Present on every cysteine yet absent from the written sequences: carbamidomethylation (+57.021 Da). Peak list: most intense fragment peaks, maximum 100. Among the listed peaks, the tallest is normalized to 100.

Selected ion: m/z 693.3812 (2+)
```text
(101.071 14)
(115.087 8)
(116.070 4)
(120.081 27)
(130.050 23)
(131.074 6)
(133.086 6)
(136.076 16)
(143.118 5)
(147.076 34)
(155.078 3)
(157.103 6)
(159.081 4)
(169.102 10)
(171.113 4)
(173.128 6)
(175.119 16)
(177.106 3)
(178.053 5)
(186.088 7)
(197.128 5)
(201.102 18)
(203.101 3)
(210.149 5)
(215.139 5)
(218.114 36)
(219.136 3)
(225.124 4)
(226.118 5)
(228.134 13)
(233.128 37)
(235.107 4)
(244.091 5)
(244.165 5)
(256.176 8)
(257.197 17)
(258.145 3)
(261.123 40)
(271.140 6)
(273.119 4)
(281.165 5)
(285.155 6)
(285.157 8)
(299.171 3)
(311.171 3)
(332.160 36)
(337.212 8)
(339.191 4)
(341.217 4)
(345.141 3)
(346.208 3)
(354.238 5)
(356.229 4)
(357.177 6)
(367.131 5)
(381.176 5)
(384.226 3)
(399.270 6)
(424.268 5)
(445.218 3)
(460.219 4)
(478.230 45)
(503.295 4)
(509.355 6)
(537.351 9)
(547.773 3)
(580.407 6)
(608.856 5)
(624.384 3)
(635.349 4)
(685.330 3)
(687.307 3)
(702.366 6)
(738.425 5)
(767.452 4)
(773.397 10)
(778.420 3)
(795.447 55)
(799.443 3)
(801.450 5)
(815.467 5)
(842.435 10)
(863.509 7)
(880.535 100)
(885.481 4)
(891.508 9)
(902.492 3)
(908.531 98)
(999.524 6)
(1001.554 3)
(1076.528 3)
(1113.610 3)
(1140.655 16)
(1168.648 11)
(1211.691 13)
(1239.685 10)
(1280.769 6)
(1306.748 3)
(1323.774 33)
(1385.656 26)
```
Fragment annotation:
m/z 147.076: y1
m/z 218.114: y2
m/z 381.176: y3
m/z 478.230: y4
m/z 256.176: b2
m/z 424.268: b4
m/z 537.351: b5
m/z 624.384: b6
m/z 738.425: b7
m/z 795.447: b8
m/z 908.531: b9
m/z 503.295: b10++
m/z 1168.648: b11
m/z 1239.685: b12
m/z 130.050: y1-NH3
m/z 460.219: y4-H2O
m/z 778.420: b8-NH3
m/z 891.508: b9-NH3
m/z 509.355: a5
m/z 767.452: a8
m/z 880.535: a9
m/z 1140.655: a11
m/z 1211.691: a12
m/z 285.155: int NGL
m/z 332.160: int PYA
m/z 101.071: imm. Q
m/z 136.076: imm. Y
Hits:
#1 RVPAISNGLPYAQ (almost certain, 99%)
Modified residues: none | Mass error: +1.1 ppm | Measured neutral mass: 1384.748 Da | Order not fixed by the main ion series: R1-V2, P3-A4

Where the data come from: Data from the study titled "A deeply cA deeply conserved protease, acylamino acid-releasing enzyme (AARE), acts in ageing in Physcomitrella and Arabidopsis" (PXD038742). The study examines the role of acylamino acid-releasing enzymes (AARE), proteases acting on oxidized proteins, in plant ageing in the moss Physcomitrella and in Arabidopsis. Proteomics here covers immunoprecipitations of Citrine-tagged PpAARE isoforms from Physcomitrella protonema to identify the tagged protein and its interaction partners, including other AARE isoforms. The sample: organism: Physcomitrella patens. Proteolytic enzyme: trypsin. Acquired on Q Exactive.